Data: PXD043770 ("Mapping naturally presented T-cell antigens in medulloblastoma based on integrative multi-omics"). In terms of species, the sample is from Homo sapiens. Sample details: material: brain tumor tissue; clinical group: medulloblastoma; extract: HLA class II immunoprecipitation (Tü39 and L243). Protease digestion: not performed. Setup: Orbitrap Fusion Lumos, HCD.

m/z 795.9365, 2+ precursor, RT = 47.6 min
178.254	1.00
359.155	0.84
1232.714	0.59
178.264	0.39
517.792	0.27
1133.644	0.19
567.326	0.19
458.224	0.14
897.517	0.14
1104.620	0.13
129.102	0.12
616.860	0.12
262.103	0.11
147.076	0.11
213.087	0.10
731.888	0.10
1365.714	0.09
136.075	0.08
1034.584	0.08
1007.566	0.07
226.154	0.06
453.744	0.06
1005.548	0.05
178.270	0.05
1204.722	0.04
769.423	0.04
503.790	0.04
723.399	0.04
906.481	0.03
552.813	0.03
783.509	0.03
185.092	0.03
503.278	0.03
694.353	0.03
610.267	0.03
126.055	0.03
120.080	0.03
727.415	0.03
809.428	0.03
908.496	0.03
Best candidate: KPPQYIAVHVVPDQ (very strong)
Mods: none | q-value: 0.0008 | Source protein: Macrophage migration inhibitory factor (MIF, P14174) | Position in protein: 33-46
Annotated peaks:
178.254	1.00 "?"
359.155	0.84 "y3"
1232.714	0.59 "b11"
178.264	0.39 "?"
517.792	0.27 "b9^2"
1133.644	0.19 "b10"
567.326	0.19 "b10^2"
458.224	0.14 "y4"
897.517	0.14 "b8"
1104.620	0.13 "?"
129.102	0.12 "?"
616.860	0.12 "b11^2"
262.103	0.11 "y2"
147.076	0.11 "y1"
213.087	0.10 "internal PD"
731.888	0.10 "y13^2"
1365.714	0.09 "y12"
136.075	0.08 "imm Y"
1034.584	0.08 "b9"
1007.566	0.07 "?"
226.154	0.06 "b2"
453.744	0.06 "?"
1005.548	0.05 "?"
178.270	0.05 "?"
1204.722	0.04 "a11"
769.423	0.04 "?"
503.790	0.04 "?"
723.399	0.04 "?"
906.481	0.03 "?"
552.813	0.03 "?"
783.509	0.03 "?"
185.092	0.03 "internal PD-CO"
503.278	0.03 "?"
694.353	0.03 "y6"
610.267	0.03 "?"
126.055	0.03 "?"
120.080	0.03 "?"
727.415	0.03 "b6"
809.428	0.03 "?"
908.496	0.03 "?"